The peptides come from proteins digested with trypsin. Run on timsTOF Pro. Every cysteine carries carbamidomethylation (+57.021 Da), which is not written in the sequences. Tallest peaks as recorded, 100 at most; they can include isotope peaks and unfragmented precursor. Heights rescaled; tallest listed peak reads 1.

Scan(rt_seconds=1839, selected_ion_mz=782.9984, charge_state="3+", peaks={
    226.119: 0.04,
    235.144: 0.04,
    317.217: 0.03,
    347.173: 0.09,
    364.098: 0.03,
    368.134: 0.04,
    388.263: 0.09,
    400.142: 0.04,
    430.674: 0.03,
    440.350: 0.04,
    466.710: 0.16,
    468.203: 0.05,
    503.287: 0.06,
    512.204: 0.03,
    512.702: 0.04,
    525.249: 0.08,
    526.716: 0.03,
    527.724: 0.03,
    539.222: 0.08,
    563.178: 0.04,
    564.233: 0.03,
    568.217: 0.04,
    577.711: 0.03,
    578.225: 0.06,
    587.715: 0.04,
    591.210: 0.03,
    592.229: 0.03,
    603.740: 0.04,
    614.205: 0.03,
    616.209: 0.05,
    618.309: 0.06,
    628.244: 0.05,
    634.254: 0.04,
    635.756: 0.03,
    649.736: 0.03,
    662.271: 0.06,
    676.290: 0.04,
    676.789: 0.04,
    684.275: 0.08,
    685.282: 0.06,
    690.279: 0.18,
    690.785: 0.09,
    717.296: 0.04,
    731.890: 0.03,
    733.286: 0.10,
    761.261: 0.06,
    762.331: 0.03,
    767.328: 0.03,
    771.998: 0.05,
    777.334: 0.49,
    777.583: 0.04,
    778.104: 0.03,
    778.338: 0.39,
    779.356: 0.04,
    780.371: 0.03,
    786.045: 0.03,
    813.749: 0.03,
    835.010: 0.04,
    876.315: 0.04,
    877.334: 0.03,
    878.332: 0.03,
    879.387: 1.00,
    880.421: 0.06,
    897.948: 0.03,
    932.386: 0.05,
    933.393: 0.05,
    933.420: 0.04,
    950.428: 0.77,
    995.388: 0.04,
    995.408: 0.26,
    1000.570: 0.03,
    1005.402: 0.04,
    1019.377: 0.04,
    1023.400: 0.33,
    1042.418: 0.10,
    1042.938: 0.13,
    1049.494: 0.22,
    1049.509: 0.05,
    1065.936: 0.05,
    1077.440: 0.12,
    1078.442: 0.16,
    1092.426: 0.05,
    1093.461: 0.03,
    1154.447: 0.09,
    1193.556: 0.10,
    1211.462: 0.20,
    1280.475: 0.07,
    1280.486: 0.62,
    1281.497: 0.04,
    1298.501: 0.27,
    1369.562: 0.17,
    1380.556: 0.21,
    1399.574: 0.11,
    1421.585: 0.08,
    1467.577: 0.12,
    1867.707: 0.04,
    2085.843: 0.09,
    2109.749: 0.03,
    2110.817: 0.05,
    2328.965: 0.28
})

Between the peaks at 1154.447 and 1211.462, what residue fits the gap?
The difference is 57.015, which corresponds to glycine (G), residue mass 57.021.

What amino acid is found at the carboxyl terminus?
Lysine, K.

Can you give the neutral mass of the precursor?
A neutral mass of 2345.973 Da follows from (m/z − 1.00728) × 3.

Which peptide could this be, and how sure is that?
1) YVGGHSDCFMGSVATCDDAVAK (99%)

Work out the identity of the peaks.
235.14,a2
317.22,y3
388.26,y4
466.71,y9-H2O++
503.29,y5
512.20,b9++
512.70,b9++ 13C
525.25,y10++
618.31,y6
690.28,b13-H2O++
690.79,b13-H2O++ 13C
777.33,p-NH3+++
876.32,b8
879.39,y8
950.43,y9
995.41,a9
1005.40,b9-H2O
1023.40,b9
1042.94,y20++
1049.49,y10
1154.45,b10
1193.56,y12
1211.46,b11
1280.49,b12-H2O
1281.50,b12-H2O 13C
1298.50,b12

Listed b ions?
b8, b9, b10, b11 and b12.

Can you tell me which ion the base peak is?
At m/z 879.387 the ion is y8, which denotes the last 8 residues (TCDDAVAK), charge 1+.

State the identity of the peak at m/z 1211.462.
The ion b11 gives the peak at m/z 1211.462; it corresponds to the first 11 residues (YVGGHSDCFMG), charge 1+.